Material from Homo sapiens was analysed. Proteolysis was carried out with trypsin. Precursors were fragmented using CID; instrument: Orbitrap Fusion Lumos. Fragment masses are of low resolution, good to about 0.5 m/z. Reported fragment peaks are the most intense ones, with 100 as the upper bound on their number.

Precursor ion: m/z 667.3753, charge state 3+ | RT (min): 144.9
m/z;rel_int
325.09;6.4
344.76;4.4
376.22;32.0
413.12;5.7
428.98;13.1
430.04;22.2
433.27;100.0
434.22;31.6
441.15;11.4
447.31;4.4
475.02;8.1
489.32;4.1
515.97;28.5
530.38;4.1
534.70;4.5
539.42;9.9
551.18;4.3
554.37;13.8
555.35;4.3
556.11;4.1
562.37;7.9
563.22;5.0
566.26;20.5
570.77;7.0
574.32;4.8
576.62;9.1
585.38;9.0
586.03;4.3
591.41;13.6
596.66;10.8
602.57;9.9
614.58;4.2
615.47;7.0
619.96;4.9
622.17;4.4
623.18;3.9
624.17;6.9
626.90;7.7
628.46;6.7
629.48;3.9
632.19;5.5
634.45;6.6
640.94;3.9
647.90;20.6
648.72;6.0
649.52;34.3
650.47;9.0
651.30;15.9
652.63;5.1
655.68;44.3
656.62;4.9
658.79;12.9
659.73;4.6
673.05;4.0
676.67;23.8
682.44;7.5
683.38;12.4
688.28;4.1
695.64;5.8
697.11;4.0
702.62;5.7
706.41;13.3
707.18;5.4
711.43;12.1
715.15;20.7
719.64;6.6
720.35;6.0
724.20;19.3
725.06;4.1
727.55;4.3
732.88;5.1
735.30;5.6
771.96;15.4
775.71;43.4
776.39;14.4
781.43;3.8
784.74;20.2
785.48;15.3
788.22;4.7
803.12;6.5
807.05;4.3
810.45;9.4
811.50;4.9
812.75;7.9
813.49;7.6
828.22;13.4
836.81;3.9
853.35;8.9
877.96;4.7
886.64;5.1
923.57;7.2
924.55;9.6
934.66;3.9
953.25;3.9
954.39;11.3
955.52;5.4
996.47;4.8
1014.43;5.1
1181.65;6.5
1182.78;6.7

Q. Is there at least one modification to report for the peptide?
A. Yes, it bears a TMT 6/10/11-plex tag on K16.

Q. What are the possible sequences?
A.
#1 IDVLLQQIEELGSEGK(tmt) (confidence 0.99)

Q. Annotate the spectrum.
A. 376.22 (y1), 433.27 (y2), 434.22 (y2 iso1), 441.15 (b4), 475.02 (y7++), 539.42 (y8++), 554.37 (b5), 555.35 (b5 iso1), 562.37 (y3), 591.41 (b10++), 647.90 (b11++), 649.52 (y4), 650.47 (y4 iso1), 676.67 (b12++), 682.44 (b6), 706.41 (y5), 724.20 (y11++), 775.71 (b14-H2O++), 784.74 (b14++), 810.45 (b7), 811.50 (b7 iso1), 886.64 (y14++), 923.57 (b8), 1181.65 (b10)

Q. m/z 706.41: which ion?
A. Ion: y5. m/z: 706.41. Corresponds to the last 5 residues (GSEGK), charge 1+.